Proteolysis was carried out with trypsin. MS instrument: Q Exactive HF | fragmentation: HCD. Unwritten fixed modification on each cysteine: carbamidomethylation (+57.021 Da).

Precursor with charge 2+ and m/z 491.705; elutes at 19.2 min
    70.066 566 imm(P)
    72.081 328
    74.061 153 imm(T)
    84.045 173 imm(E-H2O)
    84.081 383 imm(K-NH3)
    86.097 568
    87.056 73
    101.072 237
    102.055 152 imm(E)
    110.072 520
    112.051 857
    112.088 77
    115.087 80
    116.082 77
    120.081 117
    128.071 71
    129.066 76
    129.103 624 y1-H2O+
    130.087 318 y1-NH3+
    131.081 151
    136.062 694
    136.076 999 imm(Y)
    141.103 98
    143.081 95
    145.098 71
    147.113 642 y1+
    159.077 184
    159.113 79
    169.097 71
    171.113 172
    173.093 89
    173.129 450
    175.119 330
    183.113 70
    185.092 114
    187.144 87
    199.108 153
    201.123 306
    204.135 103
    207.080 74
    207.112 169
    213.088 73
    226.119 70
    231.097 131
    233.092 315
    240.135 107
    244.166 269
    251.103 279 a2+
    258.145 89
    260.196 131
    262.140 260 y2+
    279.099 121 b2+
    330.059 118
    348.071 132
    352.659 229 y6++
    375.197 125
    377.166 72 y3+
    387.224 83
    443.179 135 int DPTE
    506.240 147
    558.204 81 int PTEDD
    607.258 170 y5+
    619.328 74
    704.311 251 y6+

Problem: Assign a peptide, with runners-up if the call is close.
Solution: YDPTEDDK
Estimated probability: 0.95

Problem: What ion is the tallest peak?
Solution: m/z: 136.076 | Ion: imm(Y) | Description: the immonium ion of tyrosine

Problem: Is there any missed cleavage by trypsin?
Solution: It has none.